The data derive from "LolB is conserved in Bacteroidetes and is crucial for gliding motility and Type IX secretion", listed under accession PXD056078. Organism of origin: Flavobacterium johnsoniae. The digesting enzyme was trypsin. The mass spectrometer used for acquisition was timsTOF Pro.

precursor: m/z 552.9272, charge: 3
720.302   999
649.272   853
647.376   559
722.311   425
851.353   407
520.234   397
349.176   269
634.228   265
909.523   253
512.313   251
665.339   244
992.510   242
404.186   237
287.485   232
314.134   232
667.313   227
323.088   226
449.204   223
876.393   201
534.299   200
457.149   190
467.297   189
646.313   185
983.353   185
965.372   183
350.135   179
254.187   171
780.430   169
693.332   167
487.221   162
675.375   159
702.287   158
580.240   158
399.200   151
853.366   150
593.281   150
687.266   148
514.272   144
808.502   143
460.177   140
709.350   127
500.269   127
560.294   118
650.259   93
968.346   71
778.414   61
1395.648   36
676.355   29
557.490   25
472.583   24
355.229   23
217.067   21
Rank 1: YADVILMMAEC[Carbamidomethyl]NAR
Probability: 99%
Molecular formula: C69H113N19O22S3; Theoretical neutral mass: 1655.7470 Da; Error: +7.7 ppm; Bond coverage: 7 of 13
Peak assignments:
520.234 y4
649.272 y5
720.302 y6
851.353 y7
350.135 b3
449.204 b4
675.375 b6
965.372 y8-NH3
647.376 a6